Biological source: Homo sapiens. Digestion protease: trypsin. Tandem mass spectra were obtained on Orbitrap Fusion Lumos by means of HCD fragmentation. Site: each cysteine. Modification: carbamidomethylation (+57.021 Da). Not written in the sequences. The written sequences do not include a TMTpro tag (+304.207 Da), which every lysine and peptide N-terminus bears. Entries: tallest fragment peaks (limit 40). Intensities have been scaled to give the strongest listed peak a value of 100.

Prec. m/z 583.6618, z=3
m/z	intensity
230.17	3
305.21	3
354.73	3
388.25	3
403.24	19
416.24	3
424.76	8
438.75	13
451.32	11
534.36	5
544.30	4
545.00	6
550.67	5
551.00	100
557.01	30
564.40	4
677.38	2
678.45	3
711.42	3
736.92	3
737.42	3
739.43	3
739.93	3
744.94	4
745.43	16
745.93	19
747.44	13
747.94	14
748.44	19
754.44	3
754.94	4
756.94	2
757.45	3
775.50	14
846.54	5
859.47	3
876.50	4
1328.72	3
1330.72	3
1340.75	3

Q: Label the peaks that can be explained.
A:
  305.21 intact tag
  388.25 y4^2
  403.24 b4-H3PO4^2
  438.75 b5-H3PO4^2
  451.32 y1
  544.30 b7-H3PO4^2
  551.00 p-H3PO4^3
  564.40 y2
  678.45 y3
  775.50 y4
  846.54 y5
  876.50 b5-H3PO4

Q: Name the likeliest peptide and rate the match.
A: RQFS(+79.97)APNLK
Assignment confidence: confident, 99%